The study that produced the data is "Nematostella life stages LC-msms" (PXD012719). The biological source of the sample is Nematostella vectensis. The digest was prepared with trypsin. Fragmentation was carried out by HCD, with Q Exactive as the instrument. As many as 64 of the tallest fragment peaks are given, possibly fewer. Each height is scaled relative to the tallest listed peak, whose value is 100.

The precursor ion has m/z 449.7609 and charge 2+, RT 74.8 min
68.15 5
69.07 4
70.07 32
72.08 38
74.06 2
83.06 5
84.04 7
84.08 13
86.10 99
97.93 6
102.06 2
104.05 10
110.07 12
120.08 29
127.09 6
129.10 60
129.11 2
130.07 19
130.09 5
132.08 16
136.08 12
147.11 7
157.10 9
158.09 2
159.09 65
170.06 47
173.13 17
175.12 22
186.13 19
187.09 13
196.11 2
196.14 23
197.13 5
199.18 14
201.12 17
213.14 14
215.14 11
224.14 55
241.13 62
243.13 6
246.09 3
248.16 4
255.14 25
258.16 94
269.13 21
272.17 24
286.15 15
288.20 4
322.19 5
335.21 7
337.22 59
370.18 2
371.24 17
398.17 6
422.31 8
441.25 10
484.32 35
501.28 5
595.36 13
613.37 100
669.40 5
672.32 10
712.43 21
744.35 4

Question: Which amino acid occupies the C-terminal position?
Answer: Arginine, symbol R.

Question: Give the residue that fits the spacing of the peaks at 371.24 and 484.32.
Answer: Between the peaks lies a gap of 113.08, matching leucine or isoleucine (L/I), for which the residue mass is 113.08.

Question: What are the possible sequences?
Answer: WVEIVPR
Conf.: firm, 99%
Not ruled out: nothing close

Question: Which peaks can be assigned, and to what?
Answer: 70.07: immonium P, 72.08: immonium V, 84.04: immonium E-H2O, 86.10: immonium L/I, 102.06: immonium E, 129.11: immonium R, 158.09: y1-NH3, 159.09: immonium W, 175.12: y1, 197.13: internal-VP, 215.14: internal-EI-CO, 243.13: internal-EI, 255.14: y2-NH3, 258.16: a2, 272.17: y2, 286.15: b2, 371.24: y3, 441.25: prec-NH3++, 484.32: y4, 595.36: y5-H2O, 613.37: y5, 712.43: y6

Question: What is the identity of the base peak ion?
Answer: The peak at m/z 613.37 belongs to y5, i.e. the last 5 residues (EIVPR), charge 1+.